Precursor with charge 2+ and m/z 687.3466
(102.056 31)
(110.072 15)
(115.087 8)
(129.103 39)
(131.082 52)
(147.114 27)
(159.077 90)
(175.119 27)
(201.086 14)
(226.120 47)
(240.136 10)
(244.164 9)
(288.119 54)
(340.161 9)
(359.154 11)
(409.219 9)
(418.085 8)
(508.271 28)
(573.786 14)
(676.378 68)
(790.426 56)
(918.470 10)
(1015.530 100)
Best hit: SAEAPQNPAVYAR
Confidence: 0.99
Modified residues: none | Mass error: +3.7 ppm | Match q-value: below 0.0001 | Protein: Semaphorin-3F (Sema3f, O88632) | Species: Mus musculus | Precursor neutral mass: 1372.679 Da | Order not shown by the fragments: S1-A2, P8-V10, Y11-A12
Labelled peaks:
(102.056 31) = imm. E
(110.072 15) = unassigned
(115.087 8) = unassigned
(129.103 39) = unassigned
(131.082 52) = a2
(147.114 27) = unassigned
(159.077 90) = b2
(175.119 27) = y1
(201.086 14) = internal-AE
(226.120 47) = internal-PQ
(240.136 10) = unassigned
(244.164 9) = unassigned
(288.119 54) = b3
(340.161 9) = internal-PQN
(359.154 11) = b4
(409.219 9) = y3
(418.085 8) = unassigned
(508.271 28) = y9(2+)
(573.786 14) = unassigned
(676.378 68) = y6
(790.426 56) = y7
(918.470 10) = y8
(1015.530 100) = y9

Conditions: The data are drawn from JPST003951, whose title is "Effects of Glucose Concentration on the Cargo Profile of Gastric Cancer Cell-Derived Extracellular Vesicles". Material from Mus musculus was analysed. Recorded for this sample: strain: GAN-KP gastric cancer cells; material: extracellular vesicles from conditioned medium. Digestion enzyme: trypsin. The instrument was Q Exactive.